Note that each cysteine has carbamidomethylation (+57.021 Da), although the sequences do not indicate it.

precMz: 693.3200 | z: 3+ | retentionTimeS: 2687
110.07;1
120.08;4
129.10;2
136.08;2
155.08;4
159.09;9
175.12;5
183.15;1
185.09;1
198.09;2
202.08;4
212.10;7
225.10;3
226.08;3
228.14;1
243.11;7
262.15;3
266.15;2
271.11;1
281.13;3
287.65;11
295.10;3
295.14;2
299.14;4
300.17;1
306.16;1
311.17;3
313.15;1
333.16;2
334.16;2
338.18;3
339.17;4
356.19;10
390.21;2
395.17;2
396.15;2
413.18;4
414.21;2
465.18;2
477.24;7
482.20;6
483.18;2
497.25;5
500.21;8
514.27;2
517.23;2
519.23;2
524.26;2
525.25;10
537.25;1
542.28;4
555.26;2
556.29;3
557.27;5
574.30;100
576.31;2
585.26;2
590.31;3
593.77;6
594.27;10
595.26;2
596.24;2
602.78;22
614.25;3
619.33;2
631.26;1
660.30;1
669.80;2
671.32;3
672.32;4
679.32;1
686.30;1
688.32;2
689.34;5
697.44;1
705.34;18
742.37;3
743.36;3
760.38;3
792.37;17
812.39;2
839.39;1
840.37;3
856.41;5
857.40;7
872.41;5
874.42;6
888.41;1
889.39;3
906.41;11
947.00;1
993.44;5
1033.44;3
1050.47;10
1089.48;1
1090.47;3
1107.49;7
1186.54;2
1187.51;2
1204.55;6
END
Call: QNLWFANPGGSNSMPSQSR - 90%
Mods: none
Bond coverage: 17 of 18
Order taken from the database: Q1-N2
Interpreted peaks: imm F (120.08), internal PG (155.08), imm W (159.09), y1 (175.12), internal PS (185.09), internal SN (202.08), internal NP (212.10), b2-H2O (225.10), b2-NH3 (226.08), internal NL (228.14), b2 (243.11), y2 (262.15), y5++ (287.65), internal PSQ-H2O (295.14), internal PGGS (299.14), internal LW (300.17), internal WF-CO (306.16), internal PSQ (313.15), internal FAN (333.16), internal WF (334.16), b3-H2O (338.18), b3-NH3 (339.17), b3 (356.19), y3 (390.21), internal PGGSN (413.18), internal NLW (414.21), y4 (477.24), internal PGGSNS (500.21), y10-NH3++ (517.23), internal WFAN (519.23), b4-H2O (524.26), b4-NH3 (525.25), b4 (542.28), y5-H2O (556.29), y5-NH3 (557.27), y5 (574.30), y12-H2O++ (593.77), y12-NH3++ (594.27), y12++ (602.78), b5-NH3 (672.32), b5 (689.34), y6 (705.34), b6-H2O (742.37), b6-NH3 (743.36), b6 (760.38), y7 (792.37), b7-H2O (856.41), b7-NH3 (857.40), b7 (874.42), y8-H2O (888.41), y8-NH3 (889.39), y8 (906.41), y9 (993.44), y10-NH3 (1033.44), y10 (1050.47), y11-H2O (1089.48), y11-NH3 (1090.47), y11 (1107.49), y12-H2O (1186.54), y12-NH3 (1187.51), y12 (1204.55)

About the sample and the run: The sample was sourced from Homo sapiens. Enzyme used for proteolysis: trypsin. Peptide fragmentation: HCD.